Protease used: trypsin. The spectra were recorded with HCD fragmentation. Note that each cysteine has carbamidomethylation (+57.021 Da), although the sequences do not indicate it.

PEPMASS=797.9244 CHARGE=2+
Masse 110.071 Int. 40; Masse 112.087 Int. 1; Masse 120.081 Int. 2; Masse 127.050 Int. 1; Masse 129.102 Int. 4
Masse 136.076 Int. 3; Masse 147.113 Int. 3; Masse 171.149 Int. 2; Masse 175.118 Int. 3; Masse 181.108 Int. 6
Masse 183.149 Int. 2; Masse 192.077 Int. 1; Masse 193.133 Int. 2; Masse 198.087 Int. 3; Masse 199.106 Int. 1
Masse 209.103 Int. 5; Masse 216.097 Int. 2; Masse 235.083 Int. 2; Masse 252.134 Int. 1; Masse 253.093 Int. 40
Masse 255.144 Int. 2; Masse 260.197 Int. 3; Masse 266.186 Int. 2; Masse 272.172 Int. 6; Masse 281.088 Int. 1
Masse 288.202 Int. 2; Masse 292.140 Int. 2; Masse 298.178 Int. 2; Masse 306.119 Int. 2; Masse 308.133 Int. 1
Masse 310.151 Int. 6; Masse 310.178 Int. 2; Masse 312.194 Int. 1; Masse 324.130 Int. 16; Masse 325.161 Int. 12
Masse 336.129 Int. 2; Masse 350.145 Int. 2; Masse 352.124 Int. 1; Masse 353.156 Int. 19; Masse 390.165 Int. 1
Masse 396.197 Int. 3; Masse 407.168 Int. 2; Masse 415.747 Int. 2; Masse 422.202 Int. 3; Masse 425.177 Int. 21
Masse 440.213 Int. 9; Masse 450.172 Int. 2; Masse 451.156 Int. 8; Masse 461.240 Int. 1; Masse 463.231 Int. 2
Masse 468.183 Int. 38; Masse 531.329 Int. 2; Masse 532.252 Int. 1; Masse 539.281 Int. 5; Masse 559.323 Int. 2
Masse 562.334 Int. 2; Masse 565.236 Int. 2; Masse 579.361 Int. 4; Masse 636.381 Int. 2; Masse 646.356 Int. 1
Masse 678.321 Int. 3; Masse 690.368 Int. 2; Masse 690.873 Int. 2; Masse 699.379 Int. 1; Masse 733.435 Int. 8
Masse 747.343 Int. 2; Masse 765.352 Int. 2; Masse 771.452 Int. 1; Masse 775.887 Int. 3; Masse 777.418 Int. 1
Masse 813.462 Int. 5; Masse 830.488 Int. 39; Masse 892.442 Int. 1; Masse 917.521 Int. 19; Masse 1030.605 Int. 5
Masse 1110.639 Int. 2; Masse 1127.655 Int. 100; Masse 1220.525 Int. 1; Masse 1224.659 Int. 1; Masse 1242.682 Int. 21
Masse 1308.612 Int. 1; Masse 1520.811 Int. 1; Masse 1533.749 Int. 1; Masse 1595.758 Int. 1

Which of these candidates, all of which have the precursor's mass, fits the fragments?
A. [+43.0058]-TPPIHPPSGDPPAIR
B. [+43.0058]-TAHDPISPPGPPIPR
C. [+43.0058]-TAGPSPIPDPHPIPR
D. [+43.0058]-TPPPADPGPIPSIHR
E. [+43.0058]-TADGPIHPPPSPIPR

Choice B ([+43.0058]-TAHDPISPPGPPIPR). Matched b and y ions stand at 2 for A, 18 for B, 4 for C, 1 for D and 5 for E.

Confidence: 99%
Assignments: 110.071 immonium H; 112.087 immonium R-NH3; 175.118 y1; 181.108 internal-AH-CO; 198.087 b2-H2O; 209.103 internal-AH; 216.097 b2; 252.134 internal-PPG; 253.093 internal-HD; 255.144 y2-NH3; 272.172 y2; 298.178 internal-PIS; 324.130 internal-AHD; 325.161 a3; 350.145 internal-HDP; 353.156 b3; 415.747 y8++; 450.172 b4-H2O; 463.231 internal-HDPI; 468.183 b4; 559.323 internal-PPGPPI; 562.334 y5-NH3; 565.236 b5; 579.361 y5; 636.381 y6; 678.321 b6; 690.368 y13++; 690.873 y13++ iso1; 733.435 y7; 747.343 b7-H2O; 765.352 b7; 813.462 y8-NH3; 830.488 y8; 917.521 y9; 1030.605 y10; 1110.639 y11-NH3; 1127.655 y11; 1242.682 y12